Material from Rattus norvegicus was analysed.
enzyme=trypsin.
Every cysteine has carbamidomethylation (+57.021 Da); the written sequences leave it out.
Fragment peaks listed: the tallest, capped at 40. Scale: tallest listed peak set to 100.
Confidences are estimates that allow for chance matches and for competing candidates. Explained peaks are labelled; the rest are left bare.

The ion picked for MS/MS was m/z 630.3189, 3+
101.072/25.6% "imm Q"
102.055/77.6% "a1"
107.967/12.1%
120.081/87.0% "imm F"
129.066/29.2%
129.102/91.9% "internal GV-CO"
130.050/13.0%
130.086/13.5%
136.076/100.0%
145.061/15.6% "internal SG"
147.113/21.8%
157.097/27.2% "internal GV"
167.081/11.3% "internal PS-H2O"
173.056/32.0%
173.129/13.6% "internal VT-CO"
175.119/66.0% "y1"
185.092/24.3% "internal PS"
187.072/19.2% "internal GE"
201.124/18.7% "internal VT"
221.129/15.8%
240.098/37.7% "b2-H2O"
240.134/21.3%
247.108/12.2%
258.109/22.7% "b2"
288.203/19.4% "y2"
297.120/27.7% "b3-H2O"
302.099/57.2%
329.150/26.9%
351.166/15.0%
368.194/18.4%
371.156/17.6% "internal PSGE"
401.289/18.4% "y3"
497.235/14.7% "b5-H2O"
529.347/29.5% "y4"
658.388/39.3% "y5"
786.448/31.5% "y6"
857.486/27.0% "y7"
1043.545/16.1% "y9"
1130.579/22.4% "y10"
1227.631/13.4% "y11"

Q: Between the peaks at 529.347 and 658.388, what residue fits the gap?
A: Delta = 129.041; match: glutamate (E) (residue mass 129.043).

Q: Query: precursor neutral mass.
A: Using (m/z − 1.00728) × 3, the mass is 1887.935 Da.

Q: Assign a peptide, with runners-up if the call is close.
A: EQGVTFPSGEAQEQLIR (0.99)

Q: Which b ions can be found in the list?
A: b2.

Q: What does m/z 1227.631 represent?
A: Ion: y11. m/z: 1227.631. Corresponds to the last 11 residues (PSGEAQEQLIR), charge 1+.

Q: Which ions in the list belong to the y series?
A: y1, y2, y3, y4, y5, y6, y7, y9, y10 and y11.